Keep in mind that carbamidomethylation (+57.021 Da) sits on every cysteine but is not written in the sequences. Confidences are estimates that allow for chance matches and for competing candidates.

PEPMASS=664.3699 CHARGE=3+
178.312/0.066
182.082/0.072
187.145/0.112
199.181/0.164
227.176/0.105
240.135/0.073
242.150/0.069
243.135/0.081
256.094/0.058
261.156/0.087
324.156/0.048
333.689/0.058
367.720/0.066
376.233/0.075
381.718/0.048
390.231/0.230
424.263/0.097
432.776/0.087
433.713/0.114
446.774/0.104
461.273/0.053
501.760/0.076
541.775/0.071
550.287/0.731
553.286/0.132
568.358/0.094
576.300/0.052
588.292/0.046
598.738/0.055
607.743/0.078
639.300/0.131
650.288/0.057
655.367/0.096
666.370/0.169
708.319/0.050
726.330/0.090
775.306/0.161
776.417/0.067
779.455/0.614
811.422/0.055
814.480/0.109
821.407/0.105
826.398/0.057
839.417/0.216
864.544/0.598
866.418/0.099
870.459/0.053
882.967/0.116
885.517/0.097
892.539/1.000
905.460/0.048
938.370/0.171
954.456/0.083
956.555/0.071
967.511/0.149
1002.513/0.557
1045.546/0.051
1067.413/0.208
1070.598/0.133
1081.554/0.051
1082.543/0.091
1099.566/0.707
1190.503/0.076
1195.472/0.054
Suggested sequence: ILARNPNLPPETVDSLKN
Confidence: firm, 99%
Mods: none
Elemental formula: C87H147N25O28
Monoisotopic mass: 1990.0847 Da
Error: +1.6 ppm
Matched intensity: 61%
Backbone bonds with an ion: 10 of 17
Specificity: one end was not made by the enzyme
Order not fixed by the main ion series: A3-N5, P6-N7, T12-V13, S15-L16, K17-N18
Peaks accounted for: y2 = 261.156, y4 = 461.273, y5 = 576.300, y7 = 776.417, y8 = 905.460, y9 = 1002.513, y9++ = 501.760, y10 = 1099.566, y10++ = 550.287, y16++ = 882.967, b2 = 227.176, b5 = 568.358, b7 = 779.455, b7++ = 390.231, b8 = 892.539, b8++ = 446.774, y10-H2O = 1081.554, y10-NH3 = 1082.543, y10-NH3++ = 541.775, b7-NH3++ = 381.718, a2 = 199.181, a8 = 864.544, PPE internal = 324.156, PPETVD internal = 639.300

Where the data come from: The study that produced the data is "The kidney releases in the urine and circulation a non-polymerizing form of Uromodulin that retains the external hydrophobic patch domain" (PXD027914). organism=Homo sapiens. Sample conditions: method: Orbitrap Fusion Lumos, chymotrypsin digest, EThcD. The proteins underwent chymotrypsin digestion. The fragments were produced by HCD.